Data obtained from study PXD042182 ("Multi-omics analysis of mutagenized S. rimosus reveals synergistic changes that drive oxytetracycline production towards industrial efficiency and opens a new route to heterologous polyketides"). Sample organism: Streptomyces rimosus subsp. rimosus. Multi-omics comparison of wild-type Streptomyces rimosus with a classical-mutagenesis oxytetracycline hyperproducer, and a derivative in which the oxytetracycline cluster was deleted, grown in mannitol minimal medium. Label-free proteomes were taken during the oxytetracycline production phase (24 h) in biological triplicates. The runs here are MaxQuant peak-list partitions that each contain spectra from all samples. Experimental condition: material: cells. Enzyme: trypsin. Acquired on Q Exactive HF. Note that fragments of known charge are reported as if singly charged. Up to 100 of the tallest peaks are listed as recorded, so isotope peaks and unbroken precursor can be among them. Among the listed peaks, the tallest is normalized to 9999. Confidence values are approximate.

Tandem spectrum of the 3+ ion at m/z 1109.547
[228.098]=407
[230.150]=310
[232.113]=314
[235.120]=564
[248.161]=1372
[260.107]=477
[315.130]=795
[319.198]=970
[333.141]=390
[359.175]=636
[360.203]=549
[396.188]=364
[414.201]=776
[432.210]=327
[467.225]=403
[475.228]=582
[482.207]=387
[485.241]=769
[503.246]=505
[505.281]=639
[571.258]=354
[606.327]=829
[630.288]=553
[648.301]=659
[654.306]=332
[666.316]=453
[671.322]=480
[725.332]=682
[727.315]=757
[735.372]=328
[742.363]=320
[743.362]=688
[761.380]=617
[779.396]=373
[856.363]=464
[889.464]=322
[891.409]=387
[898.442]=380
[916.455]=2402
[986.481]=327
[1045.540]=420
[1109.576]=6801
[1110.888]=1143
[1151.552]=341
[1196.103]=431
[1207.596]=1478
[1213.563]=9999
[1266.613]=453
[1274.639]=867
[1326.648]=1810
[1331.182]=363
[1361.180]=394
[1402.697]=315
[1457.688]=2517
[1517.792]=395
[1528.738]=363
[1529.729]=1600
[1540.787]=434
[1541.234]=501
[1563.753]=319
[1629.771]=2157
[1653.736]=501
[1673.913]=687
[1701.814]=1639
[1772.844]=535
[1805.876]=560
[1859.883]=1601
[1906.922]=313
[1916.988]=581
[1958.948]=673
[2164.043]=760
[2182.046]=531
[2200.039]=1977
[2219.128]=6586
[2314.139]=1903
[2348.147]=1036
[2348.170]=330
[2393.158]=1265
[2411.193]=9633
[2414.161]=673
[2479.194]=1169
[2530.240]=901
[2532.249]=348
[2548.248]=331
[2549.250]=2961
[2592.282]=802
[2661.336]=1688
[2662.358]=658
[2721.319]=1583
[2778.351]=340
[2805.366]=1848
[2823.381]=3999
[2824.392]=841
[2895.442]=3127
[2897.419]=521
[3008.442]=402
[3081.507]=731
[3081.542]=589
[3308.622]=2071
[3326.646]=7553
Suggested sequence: SSASVAYLHPHMEAGDRPNLTLMLETWATK (confidence 0.99)
Molecular formula: C146H228N40O45S2
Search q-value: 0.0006
Ion assignments: 248.161 = y2, 319.198 = y3, 505.281 = y4, 606.327 = y5, 735.372 = y6, 1517.792 = y13, 1673.913 = y14, 1916.988 = y17, 2314.139 = y20, 2411.193 = y21, 2548.248 = y22, 1274.639 = y22^2+, 2661.336 = y23, 1331.182 = y23^2+, 2895.442 = y25, 3081.542 = y27, 333.141 = b4, 432.210 = b5, 503.246 = b6, 666.316 = b7, 779.396 = b8, 916.455 = b9, 1653.736 = b16, 2348.147 = b22, 2479.194 = b23, 2592.282 = b24, 2721.319 = b25, 3008.442 = b27, 230.150 = y2-H2O, 2393.158 = y21-H2O, 2530.240 = y22-H2O, 228.098 = b3-H2O, 315.130 = b4-H2O, 414.201 = b5-H2O, 485.241 = b6-H2O, 648.301 = b7-H2O, 761.380 = b8-H2O, 898.442 = b9-H2O, 2805.366 = b26-NH3, 1402.697 = b26-H2O^2+, 3326.646 = p, 359.175 = internal TWA, 2662.358 = y23 iso1